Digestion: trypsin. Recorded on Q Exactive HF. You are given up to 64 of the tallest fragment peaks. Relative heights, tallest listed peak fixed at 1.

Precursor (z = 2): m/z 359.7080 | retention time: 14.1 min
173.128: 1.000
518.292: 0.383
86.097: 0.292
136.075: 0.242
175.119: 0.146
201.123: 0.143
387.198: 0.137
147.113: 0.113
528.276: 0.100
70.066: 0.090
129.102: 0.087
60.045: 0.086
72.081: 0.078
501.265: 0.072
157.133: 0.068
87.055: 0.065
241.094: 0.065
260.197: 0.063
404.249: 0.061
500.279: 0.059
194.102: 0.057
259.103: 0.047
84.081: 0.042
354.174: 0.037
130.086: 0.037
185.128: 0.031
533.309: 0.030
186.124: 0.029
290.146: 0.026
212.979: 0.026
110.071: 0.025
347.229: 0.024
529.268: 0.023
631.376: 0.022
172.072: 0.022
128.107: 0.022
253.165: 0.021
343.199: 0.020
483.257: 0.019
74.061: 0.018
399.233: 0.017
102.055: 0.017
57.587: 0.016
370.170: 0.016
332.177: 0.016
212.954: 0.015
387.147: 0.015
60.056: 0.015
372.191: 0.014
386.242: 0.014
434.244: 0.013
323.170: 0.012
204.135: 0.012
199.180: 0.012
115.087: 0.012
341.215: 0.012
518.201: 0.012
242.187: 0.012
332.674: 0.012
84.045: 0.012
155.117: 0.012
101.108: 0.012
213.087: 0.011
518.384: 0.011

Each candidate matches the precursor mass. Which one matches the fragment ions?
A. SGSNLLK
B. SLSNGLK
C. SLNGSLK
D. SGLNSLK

It's C: SLNGSLK. Totals of matched b and y ions: 3 for A, 5 for B, 8 for C and 5 for D.

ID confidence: firm
Annotated peaks: 60.045 (a1); 84.081 (imm(K-NH3)); 86.097 (imm(L/I)); 87.055 (imm(N)); 101.108 (imm(K)); 129.102 (y1-H2O); 130.086 (y1-NH3); 147.113 (y1); 172.072 (NG internal); 173.128 (a2); 201.123 (b2); 241.094 (NGS-H2O internal); 242.187 (y2-H2O); 259.103 (NGS internal); 260.197 (y2); 347.229 (y3); 354.174 (b4-H2O); 372.191 (b4); 386.242 (y4-H2O); 404.249 (y4); 500.279 (y5-H2O); 501.265 (y5-NH3); 518.292 (y5); 631.376 (y6)